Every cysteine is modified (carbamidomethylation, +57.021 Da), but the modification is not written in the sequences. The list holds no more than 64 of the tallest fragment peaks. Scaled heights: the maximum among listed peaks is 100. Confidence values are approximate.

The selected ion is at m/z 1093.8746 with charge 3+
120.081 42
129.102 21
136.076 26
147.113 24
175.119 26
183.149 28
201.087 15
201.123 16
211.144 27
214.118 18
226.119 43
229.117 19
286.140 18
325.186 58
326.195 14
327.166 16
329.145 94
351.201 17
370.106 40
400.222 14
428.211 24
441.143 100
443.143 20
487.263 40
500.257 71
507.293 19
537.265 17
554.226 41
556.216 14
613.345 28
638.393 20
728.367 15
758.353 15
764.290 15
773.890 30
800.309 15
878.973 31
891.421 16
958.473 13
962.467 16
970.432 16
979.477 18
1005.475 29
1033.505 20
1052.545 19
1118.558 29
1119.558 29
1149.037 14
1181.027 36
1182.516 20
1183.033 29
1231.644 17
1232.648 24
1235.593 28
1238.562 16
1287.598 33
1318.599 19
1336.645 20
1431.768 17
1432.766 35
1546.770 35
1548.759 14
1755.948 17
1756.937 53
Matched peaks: {"y1": 147.113, "y3": 351.201, "y5": 537.265, "y9": 979.477, "y12": 1235.593, "y13": 1336.645, "y15": 1546.770, "y15²⁺": 773.890, "b7": 758.353, "y1-H2O": 129.102, "y8-NH3": 891.421, "imm(F)": 120.081}
Peptide call: EESLAEVVCLEM(+15.99)VDLPLTGAQAELEGEFGK (more likely than not, 80%)
Precursor neutral mass: 3278.602 Da

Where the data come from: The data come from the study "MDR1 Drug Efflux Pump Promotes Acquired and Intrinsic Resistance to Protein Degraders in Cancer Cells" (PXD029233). Taxon: Homo sapiens. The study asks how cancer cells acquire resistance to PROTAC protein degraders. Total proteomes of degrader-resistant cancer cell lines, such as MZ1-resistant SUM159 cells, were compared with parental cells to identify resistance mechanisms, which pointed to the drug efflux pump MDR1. Sample details: strain: SUM159; material: cancer cells; resistance: MZ1-resistant; extract: total proteome. Enzyme used for proteolysis: trypsin. Fragment ions were generated by HCD.